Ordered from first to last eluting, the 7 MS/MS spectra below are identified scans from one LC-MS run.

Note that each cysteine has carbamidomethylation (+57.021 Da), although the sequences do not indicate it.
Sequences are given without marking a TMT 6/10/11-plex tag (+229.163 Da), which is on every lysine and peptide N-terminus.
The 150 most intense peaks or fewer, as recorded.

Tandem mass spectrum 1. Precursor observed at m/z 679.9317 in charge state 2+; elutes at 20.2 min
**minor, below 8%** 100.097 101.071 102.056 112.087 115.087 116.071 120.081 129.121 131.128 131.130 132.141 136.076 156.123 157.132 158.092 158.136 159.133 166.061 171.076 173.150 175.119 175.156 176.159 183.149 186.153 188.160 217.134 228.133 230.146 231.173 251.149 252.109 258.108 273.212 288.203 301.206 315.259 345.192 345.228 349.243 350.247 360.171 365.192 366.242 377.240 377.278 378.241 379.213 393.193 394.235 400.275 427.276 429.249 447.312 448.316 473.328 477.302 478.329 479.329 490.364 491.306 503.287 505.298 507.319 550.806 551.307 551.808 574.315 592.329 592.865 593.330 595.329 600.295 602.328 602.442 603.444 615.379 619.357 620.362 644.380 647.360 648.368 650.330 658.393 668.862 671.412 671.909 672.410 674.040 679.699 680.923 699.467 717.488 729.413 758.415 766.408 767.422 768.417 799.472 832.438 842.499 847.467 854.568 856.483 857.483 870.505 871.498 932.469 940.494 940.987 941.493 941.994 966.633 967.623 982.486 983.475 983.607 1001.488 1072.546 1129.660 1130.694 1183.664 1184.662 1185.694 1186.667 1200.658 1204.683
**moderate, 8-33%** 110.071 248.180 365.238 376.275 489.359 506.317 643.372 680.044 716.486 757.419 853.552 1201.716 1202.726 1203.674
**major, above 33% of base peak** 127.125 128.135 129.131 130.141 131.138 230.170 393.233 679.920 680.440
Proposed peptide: YIHNILK
Estimated confidence: 85%
Lower-ranked matches: YIHNLIK (15%)
I/L variants: identical fragment masses.
Elemental formula: C59[13C]8H109N13[15N]2O14
Calculated mass: 1357.8488 Da
Bond coverage: 6 of 6
Marked peaks (first sequence): 110.071 -> Imm-H, 127.125 -> tag reporter, 128.135 -> tag reporter, 129.131 -> tag reporter, 130.141 -> tag reporter, 131.130 -> tag reporter, 131.138 -> tag reporter, 132.141 -> tag reporter+i, 136.076 -> Imm-Y, 228.133 -> internal NI, 230.170 -> intact tag, 231.173 -> intact tag+i, 251.149 -> internal IH, 252.109 -> internal HN, 365.192 -> internal IHN, 365.238 -> a1, 366.242 -> a1+i, 376.275 -> y1, 377.278 -> y1+i, 379.213 -> b4^2, 393.233 -> b1, 394.235 -> b1+i, 427.276 -> y5^2, 489.359 -> y2, 490.364 -> y2+i, 506.317 -> b2, 507.319 -> b2+i, 602.442 -> y3, 603.444 -> y3+i, 615.379 -> a3, 643.372 -> b3, 644.380 -> b3+i, 671.412 -> precursor-NH3^2, 671.909 -> precursor-NH3^2+i, 672.410 -> precursor-NH3^2+2i, 716.486 -> y4, 717.488 -> y4+i, 757.419 -> b4, 853.552 -> y5, 870.505 -> b5, 966.633 -> y6

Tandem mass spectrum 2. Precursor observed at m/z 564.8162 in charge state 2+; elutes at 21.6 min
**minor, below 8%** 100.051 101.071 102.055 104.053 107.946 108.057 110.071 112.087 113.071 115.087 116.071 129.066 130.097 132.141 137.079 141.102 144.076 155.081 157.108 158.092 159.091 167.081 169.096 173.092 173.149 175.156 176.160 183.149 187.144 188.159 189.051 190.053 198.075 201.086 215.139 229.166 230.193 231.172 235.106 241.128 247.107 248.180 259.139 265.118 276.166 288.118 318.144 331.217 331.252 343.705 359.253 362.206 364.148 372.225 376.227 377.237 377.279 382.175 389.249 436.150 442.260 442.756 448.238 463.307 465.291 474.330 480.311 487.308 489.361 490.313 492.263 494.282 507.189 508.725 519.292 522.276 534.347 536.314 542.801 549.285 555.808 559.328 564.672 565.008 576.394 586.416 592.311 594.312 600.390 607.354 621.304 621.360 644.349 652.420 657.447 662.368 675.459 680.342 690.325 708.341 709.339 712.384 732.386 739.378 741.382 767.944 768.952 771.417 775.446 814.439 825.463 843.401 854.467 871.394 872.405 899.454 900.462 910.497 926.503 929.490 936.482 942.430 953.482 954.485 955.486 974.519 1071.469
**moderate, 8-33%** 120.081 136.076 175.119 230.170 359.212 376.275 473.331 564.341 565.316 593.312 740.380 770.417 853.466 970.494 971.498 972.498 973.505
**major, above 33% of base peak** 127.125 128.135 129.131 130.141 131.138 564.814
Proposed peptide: EYAFLTR
Estimated confidence: 99%
Lower-ranked matches: none
Elemental formula: C50[13C]4H82N11[15N]O14
Calculated mass: 1127.6178 Da
Bond coverage: 6 of 6
Protein match: Transcription factor 25 (TCF25, A0A8V0Y0J9)
Marked peaks: 102.055 -> Imm-E, 112.087 -> Imm-R-NH3, 120.081 -> Imm-F, 127.125 -> tag reporter, 128.135 -> tag reporter, 129.131 -> tag reporter, 130.141 -> tag reporter, 131.138 -> tag reporter, 132.141 -> tag reporter+i, 136.076 -> Imm-Y, 137.079 -> Imm-Y+i, 157.108 -> y1-H2O, 158.092 -> y1-NH3, 175.119 -> y1, 187.144 -> internal LT-CO, 215.139 -> internal LT, 230.170 -> intact tag, 231.172 -> intact tag+i, 235.106 -> internal YA, 259.139 -> y2-NH3, 276.166 -> y2, 331.217 -> a1, 359.212 -> b1, 362.206 -> internal FLT, 372.225 -> y3-NH3, 382.175 -> internal YAF, 389.249 -> y3, 494.282 -> a2, 519.292 -> y4-NH3, 522.276 -> b2, 536.314 -> y4, 555.808 -> precursor-H2O^2, 564.814 -> precursor^2, 565.316 -> precursor^2+i, 593.312 -> b3, 594.312 -> b3+i, 607.354 -> y5, 712.384 -> a4, 740.380 -> b4, 741.382 -> b4+i, 770.417 -> y6, 771.417 -> y6+i, 825.463 -> a5, 853.466 -> b5, 854.467 -> b5+i

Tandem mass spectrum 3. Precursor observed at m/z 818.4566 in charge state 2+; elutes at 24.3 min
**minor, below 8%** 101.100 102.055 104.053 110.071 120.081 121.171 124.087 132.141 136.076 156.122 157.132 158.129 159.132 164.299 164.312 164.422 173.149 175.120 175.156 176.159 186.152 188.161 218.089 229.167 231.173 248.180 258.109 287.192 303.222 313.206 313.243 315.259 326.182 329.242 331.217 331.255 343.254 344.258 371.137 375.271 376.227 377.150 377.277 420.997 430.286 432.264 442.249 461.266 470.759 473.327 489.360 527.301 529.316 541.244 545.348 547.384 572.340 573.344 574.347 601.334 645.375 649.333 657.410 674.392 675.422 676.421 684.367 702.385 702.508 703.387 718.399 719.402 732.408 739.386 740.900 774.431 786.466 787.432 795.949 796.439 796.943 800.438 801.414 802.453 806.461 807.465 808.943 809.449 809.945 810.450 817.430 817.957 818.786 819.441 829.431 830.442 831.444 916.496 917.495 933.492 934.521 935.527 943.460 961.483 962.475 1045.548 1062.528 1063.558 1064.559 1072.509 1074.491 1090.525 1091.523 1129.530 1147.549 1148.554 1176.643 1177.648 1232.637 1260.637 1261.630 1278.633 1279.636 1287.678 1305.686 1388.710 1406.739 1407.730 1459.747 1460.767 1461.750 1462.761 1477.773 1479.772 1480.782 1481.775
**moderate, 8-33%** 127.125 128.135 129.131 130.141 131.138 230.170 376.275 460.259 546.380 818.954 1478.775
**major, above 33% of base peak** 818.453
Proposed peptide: TELEQMEGLK
Estimated confidence: 99%
Lower-ranked matches: none
Elemental formula: C65[13C]8H124N14[15N]2O23S
Calculated mass: 1634.8955 Da
Bond coverage: 9 of 9
Protein match: RUN and FYVE domain-containing protein 1 (RUFY1, A0A8V0YJI6)
Marked peaks: 102.055 -> Imm-E, 104.053 -> Imm-M, 127.125 -> tag reporter, 128.135 -> tag reporter, 129.131 -> tag reporter, 130.141 -> tag reporter, 131.138 -> tag reporter, 132.141 -> tag reporter+i, 230.170 -> intact tag, 231.173 -> intact tag+i, 258.109 -> internal EQ, 303.222 -> a1, 331.217 -> b1, 376.275 -> y1, 377.277 -> y1+i, 432.264 -> a2, 442.249 -> b2-H2O, 460.259 -> b2, 461.266 -> b2+i, 489.360 -> y2, 545.348 -> a3, 546.380 -> y3, 547.384 -> y3+i, 573.344 -> b3, 574.347 -> b3+i, 657.410 -> y4-H2O, 674.392 -> a4, 675.422 -> y4, 676.421 -> y4+i, 702.385 -> b4, 703.387 -> b4+i, 802.453 -> a5, 806.461 -> y5, 807.465 -> y5+i, 809.449 -> precursor-H2O^2, 809.945 -> precursor-H2O^2+i, 810.450 -> precursor-H2O^2+2i, 818.453 -> precursor^2, 818.954 -> precursor^2+i, 830.442 -> b5, 831.444 -> b5+i, 917.495 -> y6-NH3, 933.492 -> a6, 934.521 -> y6, 935.527 -> y6+i, 961.483 -> b6, 1045.548 -> y7-H2O, 1062.528 -> a7, 1063.558 -> y7, 1064.559 -> y7+i, 1072.509 -> b7-H2O, 1090.525 -> b7, 1091.523 -> b7+i, 1129.530 -> b8-H2O, 1147.549 -> b8, 1148.554 -> b8+i, 1176.643 -> y8, 1177.648 -> y8+i, 1232.637 -> a9, 1260.637 -> b9, 1261.630 -> b9+i, 1287.678 -> y9-H2O, 1305.686 -> y9

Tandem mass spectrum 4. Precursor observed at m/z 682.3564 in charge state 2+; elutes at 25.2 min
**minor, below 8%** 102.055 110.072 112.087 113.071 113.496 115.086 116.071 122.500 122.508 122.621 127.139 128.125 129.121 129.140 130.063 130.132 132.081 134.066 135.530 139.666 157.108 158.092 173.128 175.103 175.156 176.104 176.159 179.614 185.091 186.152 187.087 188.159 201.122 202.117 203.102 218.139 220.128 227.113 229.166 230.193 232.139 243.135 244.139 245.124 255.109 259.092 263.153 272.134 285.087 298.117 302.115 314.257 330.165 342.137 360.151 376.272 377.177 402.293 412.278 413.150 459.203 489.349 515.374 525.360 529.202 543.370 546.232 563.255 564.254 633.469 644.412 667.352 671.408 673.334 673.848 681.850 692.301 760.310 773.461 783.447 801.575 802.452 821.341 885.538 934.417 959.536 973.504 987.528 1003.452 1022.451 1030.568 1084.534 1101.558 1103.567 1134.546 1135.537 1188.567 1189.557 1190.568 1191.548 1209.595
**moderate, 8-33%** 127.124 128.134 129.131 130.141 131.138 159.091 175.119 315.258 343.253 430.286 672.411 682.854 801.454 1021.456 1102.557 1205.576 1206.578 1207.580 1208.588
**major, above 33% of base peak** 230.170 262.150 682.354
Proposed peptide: ISLEEWDSR
Estimated confidence: 99%
Lower-ranked matches: none
Elemental formula: C57[13C]4H95N14[15N]O20
Calculated mass: 1362.6982 Da
Bond coverage: 8 of 8
Marked peaks: 102.055 -> Imm-E, 112.087 -> Imm-R-NH3, 127.124 -> tag reporter, 127.139 -> tag reporter, 128.125 -> tag reporter, 128.134 -> tag reporter, 129.131 -> tag reporter, 129.140 -> tag reporter, 130.132 -> tag reporter, 130.141 -> tag reporter, 131.138 -> tag reporter, 157.108 -> y1-H2O, 158.092 -> y1-NH3, 159.091 -> Imm-W, 173.128 -> internal SL-CO, 175.119 -> y1, 201.122 -> internal SL, 230.170 -> intact tag, 243.135 -> internal LE, 244.139 -> y2-H2O, 245.124 -> y2-NH3, 259.092 -> internal EE, 262.150 -> y2, 263.153 -> y2+i, 302.115 -> internal WD, 315.258 -> a1, 330.165 -> internal SLE, 343.253 -> b1, 360.151 -> y3-NH3, 377.177 -> y3, 402.293 -> a2, 412.278 -> b2-H2O, 430.286 -> b2, 459.203 -> y7-NH3^2, 515.374 -> a3, 525.360 -> b3-H2O, 543.370 -> b3, 546.232 -> y4-NH3, 563.255 -> y4, 564.254 -> y4+i, 644.412 -> a4, 672.411 -> b4, 682.354 -> precursor^2, 682.854 -> precursor^2+i, 692.301 -> y5, 773.461 -> a5, 783.447 -> b5-H2O, 801.454 -> b5, 802.452 -> b5+i, 821.341 -> y6, 934.417 -> y7, 959.536 -> a6, 987.528 -> b6, 1003.452 -> y8-H2O, 1021.456 -> y8, 1022.451 -> y8+i, 1102.557 -> b7, 1103.567 -> b7+i

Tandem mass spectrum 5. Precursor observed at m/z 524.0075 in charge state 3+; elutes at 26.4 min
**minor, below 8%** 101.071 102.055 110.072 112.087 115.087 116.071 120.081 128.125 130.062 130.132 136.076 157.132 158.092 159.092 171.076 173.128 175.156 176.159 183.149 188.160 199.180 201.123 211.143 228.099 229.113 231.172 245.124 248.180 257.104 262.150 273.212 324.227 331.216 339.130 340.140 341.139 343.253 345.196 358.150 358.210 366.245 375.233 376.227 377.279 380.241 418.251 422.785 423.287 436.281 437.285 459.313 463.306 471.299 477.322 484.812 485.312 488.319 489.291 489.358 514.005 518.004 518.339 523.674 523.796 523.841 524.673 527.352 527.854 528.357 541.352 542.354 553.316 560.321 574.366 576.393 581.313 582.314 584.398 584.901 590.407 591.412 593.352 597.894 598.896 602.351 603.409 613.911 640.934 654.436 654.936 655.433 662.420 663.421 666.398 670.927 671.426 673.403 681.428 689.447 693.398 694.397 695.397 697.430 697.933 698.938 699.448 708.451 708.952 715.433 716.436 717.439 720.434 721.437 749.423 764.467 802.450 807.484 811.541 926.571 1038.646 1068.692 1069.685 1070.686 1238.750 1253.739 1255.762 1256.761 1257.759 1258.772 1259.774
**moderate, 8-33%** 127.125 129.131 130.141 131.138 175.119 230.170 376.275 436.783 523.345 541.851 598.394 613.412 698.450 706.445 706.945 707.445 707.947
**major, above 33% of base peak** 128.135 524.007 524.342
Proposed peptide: DGKLPLLLSR
Estimated confidence: 99%
Lower-ranked matches: none
Elemental formula: C66[13C]8H130N16[15N]2O18
Calculated mass: 1569.0020 Da
Bond coverage: 8 of 9
Protein match: Cytosolic purine 5'-nucleotidase (NT5C2, Q5ZIZ4)
Marked peaks: 112.087 -> Imm-R-NH3, 127.125 -> tag reporter, 128.125 -> tag reporter, 128.135 -> tag reporter, 129.131 -> tag reporter, 130.132 -> tag reporter, 130.141 -> tag reporter, 131.138 -> tag reporter, 158.092 -> y1-NH3, 175.119 -> y1, 230.170 -> intact tag, 231.172 -> intact tag+i, 245.124 -> y2-NH3, 262.150 -> y2, 324.227 -> internal LPL, 345.196 -> b1, 358.210 -> y3-NH3, 375.233 -> y3, 380.241 -> b3^2, 436.783 -> b4^2, 437.285 -> b4^2+i, 485.312 -> b5^2, 488.319 -> y4, 518.004 -> precursor-H2O^3, 518.339 -> precursor-H2O^3+i, 524.007 -> precursor^3, 524.342 -> internal PLLLS, 541.851 -> b6^2, 542.354 -> b6^2+i, 576.393 -> y8-NH3^2, 598.394 -> b7^2, 598.896 -> b7^2+i, 613.412 -> y9^2, 613.911 -> y9^2+i, 654.936 -> b8^2, 655.433 -> b8^2+i, 681.428 -> y6-NH3, 689.447 -> b9-H2O^2, 698.450 -> y6, 699.448 -> y6+i, 811.541 -> y7

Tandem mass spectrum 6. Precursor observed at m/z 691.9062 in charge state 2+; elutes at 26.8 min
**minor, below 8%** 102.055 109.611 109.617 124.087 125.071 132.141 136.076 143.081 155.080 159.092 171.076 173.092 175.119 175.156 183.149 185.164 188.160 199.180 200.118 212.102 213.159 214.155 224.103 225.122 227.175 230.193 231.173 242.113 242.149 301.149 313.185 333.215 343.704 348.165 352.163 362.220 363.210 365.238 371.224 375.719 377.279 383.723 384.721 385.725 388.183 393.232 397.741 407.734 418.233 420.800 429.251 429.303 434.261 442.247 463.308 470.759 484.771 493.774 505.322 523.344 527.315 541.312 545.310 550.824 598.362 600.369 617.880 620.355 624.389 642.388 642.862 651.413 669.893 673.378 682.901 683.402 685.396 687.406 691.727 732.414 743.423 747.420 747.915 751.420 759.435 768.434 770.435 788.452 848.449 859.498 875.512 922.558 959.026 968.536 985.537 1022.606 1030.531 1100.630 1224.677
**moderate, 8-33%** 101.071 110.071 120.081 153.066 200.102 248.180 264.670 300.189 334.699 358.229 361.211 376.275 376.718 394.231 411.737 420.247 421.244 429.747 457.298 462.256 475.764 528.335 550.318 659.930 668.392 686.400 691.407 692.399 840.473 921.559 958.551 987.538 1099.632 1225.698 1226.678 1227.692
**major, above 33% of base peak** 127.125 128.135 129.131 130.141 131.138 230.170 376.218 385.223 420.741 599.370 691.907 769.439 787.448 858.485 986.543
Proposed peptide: MTPSLTFK
Estimated confidence: 90%
Lower-ranked matches: none
Elemental formula: C58[13C]8H109N11[15N]2O16S
Calculated mass: 1381.8045 Da
Bond coverage: 5 of 7
Protein match: Neurofibromin (NF1, A0A8V1ADH8)
Marked peaks: 120.081 -> Imm-F, 127.125 -> tag reporter, 128.135 -> tag reporter, 129.131 -> tag reporter, 130.141 -> tag reporter, 131.138 -> tag reporter, 132.141 -> tag reporter+i, 230.170 -> intact tag, 231.173 -> intact tag+i, 333.215 -> a1, 361.211 -> b1, 376.275 -> y1, 377.279 -> y1+i, 434.261 -> a2, 462.256 -> b2, 523.344 -> y2, 624.389 -> y3, 682.901 -> precursor-H2O^2, 683.402 -> precursor-H2O^2+i, 691.907 -> precursor^2, 921.559 -> y6, 922.558 -> y6+i, 1022.606 -> y7

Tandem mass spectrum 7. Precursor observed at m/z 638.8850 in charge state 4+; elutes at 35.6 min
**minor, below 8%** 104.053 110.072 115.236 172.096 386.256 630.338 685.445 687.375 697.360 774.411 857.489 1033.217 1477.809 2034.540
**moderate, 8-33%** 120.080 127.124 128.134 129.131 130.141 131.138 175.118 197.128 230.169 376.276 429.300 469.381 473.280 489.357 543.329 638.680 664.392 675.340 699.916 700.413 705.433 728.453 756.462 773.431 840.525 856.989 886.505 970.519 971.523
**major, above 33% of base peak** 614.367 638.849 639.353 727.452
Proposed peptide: ALEALLSNIAKPVVSDVQAR
Estimated confidence: 99%
Lower-ranked matches: none
Elemental formula: C108[13C]8H200N28[15N]2O33
Calculated mass: 2551.5103 Da
Bond coverage: 12 of 19
Protein match: Fibronectin type-III domain-containing protein 3a (FNDC3A, Q5ZJP5)
Marked peaks: 127.124 -> tag reporter, 128.134 -> tag reporter, 129.131 -> tag reporter, 130.141 -> tag reporter, 131.138 -> tag reporter, 175.118 -> y1, 197.128 -> internal PV, 230.169 -> intact tag, 429.300 -> internal AK, 473.280 -> y4, 543.329 -> b3, 614.367 -> b4, 664.392 -> y10^2, 675.340 -> y6, 699.916 -> y11^2, 700.413 -> y11^2+i, 727.452 -> b5, 728.453 -> b5+i, 756.462 -> y12^2, 774.411 -> y7, 840.525 -> b6, 856.989 -> y14^2, 857.489 -> y14^2+i, 970.519 -> y9, 971.523 -> y9+i

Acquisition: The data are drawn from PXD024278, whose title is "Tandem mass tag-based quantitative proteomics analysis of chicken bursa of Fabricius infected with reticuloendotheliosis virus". Sample origin: Gallus gallus. Sample details: strain: specific-pathogen-free chicken; material: bursa of Fabricius; fraction: 5. The proteins had been digested by trypsin. Mass spectrometer Q Exactive Plus, fragmentation HCD.